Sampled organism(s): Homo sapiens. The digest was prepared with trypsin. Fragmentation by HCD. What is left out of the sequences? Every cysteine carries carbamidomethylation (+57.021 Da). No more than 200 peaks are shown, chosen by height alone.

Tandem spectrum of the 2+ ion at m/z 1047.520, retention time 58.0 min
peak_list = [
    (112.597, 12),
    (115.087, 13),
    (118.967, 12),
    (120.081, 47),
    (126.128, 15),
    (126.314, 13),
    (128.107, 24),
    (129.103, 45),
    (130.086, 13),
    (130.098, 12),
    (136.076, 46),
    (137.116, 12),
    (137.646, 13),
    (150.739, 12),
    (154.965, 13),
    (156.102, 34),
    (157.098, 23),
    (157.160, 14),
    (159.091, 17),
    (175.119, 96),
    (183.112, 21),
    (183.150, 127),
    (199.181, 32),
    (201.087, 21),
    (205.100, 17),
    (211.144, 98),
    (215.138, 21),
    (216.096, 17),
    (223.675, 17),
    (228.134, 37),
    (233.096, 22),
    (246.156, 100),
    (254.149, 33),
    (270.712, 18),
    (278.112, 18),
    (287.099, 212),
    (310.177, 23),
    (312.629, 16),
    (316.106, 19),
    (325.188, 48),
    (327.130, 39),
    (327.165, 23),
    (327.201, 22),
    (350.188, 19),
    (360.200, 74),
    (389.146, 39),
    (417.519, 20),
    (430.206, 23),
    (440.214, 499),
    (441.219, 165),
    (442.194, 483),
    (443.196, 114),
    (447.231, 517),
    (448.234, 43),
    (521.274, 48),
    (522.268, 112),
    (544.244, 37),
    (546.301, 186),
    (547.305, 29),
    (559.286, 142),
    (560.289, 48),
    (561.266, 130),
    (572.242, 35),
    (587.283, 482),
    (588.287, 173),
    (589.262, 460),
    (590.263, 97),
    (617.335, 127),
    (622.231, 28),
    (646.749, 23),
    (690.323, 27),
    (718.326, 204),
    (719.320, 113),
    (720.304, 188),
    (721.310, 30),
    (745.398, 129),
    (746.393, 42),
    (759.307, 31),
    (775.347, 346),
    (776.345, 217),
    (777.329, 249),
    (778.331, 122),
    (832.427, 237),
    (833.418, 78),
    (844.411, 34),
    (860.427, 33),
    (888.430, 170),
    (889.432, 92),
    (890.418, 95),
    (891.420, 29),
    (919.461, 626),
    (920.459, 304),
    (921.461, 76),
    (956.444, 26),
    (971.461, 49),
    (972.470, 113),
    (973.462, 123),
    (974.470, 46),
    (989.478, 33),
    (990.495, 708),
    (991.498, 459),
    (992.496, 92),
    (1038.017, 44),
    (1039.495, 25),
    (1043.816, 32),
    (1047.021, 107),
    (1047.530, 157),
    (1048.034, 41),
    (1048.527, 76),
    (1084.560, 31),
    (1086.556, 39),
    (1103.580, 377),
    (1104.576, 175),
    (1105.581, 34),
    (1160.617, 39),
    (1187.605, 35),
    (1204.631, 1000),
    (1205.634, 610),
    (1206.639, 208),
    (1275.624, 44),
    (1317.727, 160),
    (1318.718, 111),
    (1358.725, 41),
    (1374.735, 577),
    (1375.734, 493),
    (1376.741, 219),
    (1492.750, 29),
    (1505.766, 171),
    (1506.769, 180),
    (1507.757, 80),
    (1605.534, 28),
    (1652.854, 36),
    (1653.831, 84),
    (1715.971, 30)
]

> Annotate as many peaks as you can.
* 120.08 = imm(F)
* 128.11 = a1
* 156.10 = b1
* 175.12 = y1
* 215.14 = internal IT
* 216.10 = internal SQ
* 246.16 = y2
* 287.10 = internal GND
* 327.17 = b3
* 360.20 = y3
* 430.21 = y4-NH3
* 442.19 = b4
* 443.20 = b4 M+1
* 447.23 = y4
* 448.23 = y4 M+1
* 546.30 = y5
* 547.31 = y5 M+1
* 561.27 = a5
* 572.24 = b5-NH3
* 589.26 = b5
* 590.26 = b5 M+1
* 617.34 = y6
* 720.30 = b6
* 721.31 = b6 M+1
* 745.40 = y7
* 759.31 = b7-H2O
* 777.33 = b7
* 778.33 = b7 M+1
* 832.43 = y8
* 919.46 = y9
* 920.46 = y9 M+1
* 921.46 = y9 M+2
* 990.50 = y10
* 991.50 = y10 M+1
* 992.50 = y10 M+2
* 1086.56 = y11-NH3
* 1103.58 = y11
* 1104.58 = y11 M+1
* 1105.58 = y11 M+2
* 1187.61 = y12-NH3
* 1204.63 = y12
* 1205.63 = y12 M+1
* 1206.64 = y12 M+2
* 1374.74 = y14
* 1375.73 = y14 M+1
* 1376.74 = y14 M+2
* 1505.77 = y15
* 1506.77 = y15 M+1
* 1652.85 = y16

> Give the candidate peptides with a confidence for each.
(ac)-LGNDFMGITLASSQAVSNAR (almost certain, 99%)

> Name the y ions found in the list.
y1, y2, y3, y4, y5, y6, y7, y8, y9, y10, y11, y12, y14, y15 and y16.